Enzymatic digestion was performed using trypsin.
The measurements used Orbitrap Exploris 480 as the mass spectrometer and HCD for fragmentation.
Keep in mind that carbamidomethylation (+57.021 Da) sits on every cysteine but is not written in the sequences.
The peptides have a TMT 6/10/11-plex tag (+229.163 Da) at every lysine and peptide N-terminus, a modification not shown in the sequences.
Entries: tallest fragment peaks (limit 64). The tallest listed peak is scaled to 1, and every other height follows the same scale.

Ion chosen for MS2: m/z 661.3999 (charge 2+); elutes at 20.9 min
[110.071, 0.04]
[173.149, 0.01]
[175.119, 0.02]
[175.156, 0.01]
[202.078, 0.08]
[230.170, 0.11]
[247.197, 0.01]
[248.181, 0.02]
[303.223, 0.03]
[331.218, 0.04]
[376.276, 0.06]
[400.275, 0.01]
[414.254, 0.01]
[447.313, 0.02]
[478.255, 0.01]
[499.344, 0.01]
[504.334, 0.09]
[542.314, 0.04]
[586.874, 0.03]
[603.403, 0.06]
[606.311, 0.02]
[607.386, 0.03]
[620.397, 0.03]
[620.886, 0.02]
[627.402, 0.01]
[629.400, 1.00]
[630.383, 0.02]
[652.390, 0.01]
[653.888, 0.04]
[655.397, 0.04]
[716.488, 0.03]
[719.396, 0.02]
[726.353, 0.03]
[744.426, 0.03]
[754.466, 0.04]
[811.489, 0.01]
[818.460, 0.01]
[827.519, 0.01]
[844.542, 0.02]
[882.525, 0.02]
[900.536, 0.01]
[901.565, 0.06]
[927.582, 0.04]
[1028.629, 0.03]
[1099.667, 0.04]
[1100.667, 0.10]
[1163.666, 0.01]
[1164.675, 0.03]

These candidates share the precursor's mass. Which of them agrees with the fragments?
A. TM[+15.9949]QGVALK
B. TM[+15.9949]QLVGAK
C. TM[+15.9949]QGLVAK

Answer: B (TM[+15.9949]QLVGAK). b and y ions matched: 6 for A, 11 for B and 7 for C.

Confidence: very high
Peak assignments: intact tag (230.170) | a1 (303.223) | b1 (331.218) | y1 (376.276) | b2-CH4SO (414.254) | y2 (447.313) | b2 (478.255) | y3 (504.334) | b3-CH4SO (542.314) | y4 (603.403) | b3 (606.311) | precursor-CH4SO²⁺ (629.400) | precursor-H2O²⁺ (652.390) | b4-CH4SO (655.397) | y5 (716.488) | b4 (719.396) | b5-CH4SO (754.466) | b6-CH4SO (811.489) | b5 (818.460) | y6-NH3 (827.519) | y6 (844.542) | b7-CH4SO (882.525) | y7-CH4SO (927.582)